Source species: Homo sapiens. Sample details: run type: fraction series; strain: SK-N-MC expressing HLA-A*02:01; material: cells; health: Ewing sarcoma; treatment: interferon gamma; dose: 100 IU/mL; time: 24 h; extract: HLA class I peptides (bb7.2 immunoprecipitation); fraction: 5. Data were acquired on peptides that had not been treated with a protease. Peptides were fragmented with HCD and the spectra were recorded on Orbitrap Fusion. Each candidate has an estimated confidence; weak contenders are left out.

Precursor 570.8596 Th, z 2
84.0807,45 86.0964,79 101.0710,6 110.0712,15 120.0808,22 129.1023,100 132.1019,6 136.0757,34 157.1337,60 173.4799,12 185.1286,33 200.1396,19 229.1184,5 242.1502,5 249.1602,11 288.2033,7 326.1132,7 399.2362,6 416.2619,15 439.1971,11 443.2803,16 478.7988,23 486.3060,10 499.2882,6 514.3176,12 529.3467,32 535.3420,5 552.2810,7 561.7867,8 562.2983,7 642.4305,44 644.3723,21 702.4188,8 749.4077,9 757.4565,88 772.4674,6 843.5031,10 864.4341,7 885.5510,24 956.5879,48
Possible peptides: {"ALAKDLIQRL": "secure, 99%"}
Chemical formula: C51H93N15O14
Calculated mass: 1139.7026 Da
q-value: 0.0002
Source protein: Ribosomal protein S6 kinase alpha-5 (RPS6KA5, O75582)
Position in protein: 284-293
Taxon: Homo sapiens
Precursor neutral mass: 1139.705 Da
Assignments: immonium K-NH3 84.08; immonium L/I 86.10; immonium Q 101.07; y1 132.10; a2 157.13; b2 185.13; internal AK 200.14; internal DL 229.12; internal IQ 242.15; y2 288.20; y3-NH3 399.24; y3 416.26; y7++ 443.28; y8++ 478.80; b5 499.29; y4 529.35; y9++ 535.34; y5 642.43; y6 757.46; y7 885.55; y8 956.59